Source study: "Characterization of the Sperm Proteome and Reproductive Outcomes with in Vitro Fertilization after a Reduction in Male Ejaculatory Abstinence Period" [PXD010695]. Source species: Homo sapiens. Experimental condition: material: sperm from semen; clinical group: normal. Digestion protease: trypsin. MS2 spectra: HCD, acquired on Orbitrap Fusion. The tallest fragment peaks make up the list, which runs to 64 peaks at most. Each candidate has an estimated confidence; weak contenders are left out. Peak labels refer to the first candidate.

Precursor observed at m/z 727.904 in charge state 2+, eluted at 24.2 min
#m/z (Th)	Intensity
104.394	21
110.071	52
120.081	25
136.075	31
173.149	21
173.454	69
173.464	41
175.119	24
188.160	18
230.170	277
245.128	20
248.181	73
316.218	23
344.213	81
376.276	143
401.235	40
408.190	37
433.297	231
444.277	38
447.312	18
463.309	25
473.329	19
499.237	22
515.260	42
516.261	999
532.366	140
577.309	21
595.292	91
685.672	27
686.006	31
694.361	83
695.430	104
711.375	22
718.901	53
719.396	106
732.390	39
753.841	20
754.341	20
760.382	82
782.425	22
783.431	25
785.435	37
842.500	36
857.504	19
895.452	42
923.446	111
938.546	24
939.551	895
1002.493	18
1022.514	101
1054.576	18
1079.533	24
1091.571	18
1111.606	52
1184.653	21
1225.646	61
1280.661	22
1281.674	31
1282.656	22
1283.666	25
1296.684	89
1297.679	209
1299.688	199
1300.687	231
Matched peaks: b3 = 516.261, y6 = 939.551, tag ion = 230.170, y2 = 433.297, y1 = 376.276, y3 = 532.366, b6 = 923.446, p-NH3 2+ = 719.396, y4 = 695.430, b7 = 1022.514, b5 = 760.382, b1 = 344.213, p-H2O 2+ = 718.901, y8 = 1111.606, a6 = 895.452, b2 = 401.235, a5 = 732.390, internal PFY = 408.190, y5 = 842.500, Y immonium = 136.075, F immonium = 120.081, b8 = 1079.533, a1 = 316.218, b3-NH3 = 499.237, internal PF = 245.128, y7 = 1054.576
Matches:
* (+229.16)-NGDPFYVGK(+229.16) (confidence 0.99)
Modified residues: a TMT 6/10/11-plex tag on the N-terminus and a TMT 6/10/11-plex tag on K9
Chemical formula: C62[13C]8H105N13[15N]2O18
Theoretical neutral mass: 1453.7971 Da
Cleavages seen: 8 of 8
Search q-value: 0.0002
From protein: Doublecortin domain-containing protein 2C (DCDC2C, A8MYV0)
Order taken from the database: none